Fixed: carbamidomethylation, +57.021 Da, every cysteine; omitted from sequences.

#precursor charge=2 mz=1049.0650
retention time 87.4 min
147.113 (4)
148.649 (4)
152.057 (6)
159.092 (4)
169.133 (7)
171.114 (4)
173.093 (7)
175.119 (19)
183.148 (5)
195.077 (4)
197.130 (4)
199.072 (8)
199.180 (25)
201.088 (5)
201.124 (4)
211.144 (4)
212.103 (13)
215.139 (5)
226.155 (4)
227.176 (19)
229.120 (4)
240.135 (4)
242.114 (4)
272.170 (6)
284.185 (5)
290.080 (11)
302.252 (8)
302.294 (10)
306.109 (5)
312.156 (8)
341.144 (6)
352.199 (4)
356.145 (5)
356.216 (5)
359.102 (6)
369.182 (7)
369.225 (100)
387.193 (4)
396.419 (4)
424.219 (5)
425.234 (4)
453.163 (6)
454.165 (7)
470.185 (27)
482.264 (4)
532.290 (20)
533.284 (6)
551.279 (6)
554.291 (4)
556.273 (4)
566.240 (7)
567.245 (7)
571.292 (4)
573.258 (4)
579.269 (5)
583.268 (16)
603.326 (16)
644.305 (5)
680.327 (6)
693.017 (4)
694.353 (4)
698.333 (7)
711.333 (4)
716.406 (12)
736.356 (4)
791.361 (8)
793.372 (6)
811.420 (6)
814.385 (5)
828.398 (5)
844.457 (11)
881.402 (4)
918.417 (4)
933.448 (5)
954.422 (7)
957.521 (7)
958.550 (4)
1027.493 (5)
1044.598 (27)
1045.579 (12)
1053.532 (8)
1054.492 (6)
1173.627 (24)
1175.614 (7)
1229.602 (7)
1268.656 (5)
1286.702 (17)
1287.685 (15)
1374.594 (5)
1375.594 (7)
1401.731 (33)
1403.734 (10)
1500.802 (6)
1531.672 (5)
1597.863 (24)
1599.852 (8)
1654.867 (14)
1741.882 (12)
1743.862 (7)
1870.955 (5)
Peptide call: ILESGPVDLESLQLAYPPR (0.99)
Modifications: none
Molecular formula: C95H153N23O30
Calculated mass: 2096.1154 Da
Error: +0.0 ppm
Bond coverage: 16 of 18
Protein match: Large ribosomal subunit protein mL49 (Esi_0000_0053, D8LAV8)
Position in protein: 30-48
Protein's organism: Ectocarpus siliculosus
Peaks accounted for: 369.225 is y3, 1401.731 is y12, 1044.598 is y9, 199.180 is a2, 1173.627 is y10, 1597.863 is y14, 532.290 is y4, 227.176 is b2, 175.119 is y1, 1286.702 is y11, 603.326 is y5, 1654.867 is y15, 1741.882 is y16, 716.406 is y6, 844.457 is y7, 312.156 is int. PVD, 1053.532 is b10, 169.133 is int. PV-28, 1500.802 is y13, 811.420 is b8, 272.170 is y2, 1870.955 is y17, 356.216 is b3, 242.114 is int. SGP, 229.120 is int. DL, 425.234 is b4-18, 197.130 is int. PV, 482.264 is b5-18, 201.124 is int. SL, 352.199 is y3-17

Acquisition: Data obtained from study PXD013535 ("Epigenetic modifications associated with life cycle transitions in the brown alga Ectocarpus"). This sample is of Ectocarpus siliculosus origin. Recorded for this sample: strain: Ec32; material: histones from isolated nuclei; extract: acid-extracted histones, SDS-PAGE gel band, protease digest. enzyme=trypsin. MS/MS on Q Exactive HF-X, fragmentation by HCD.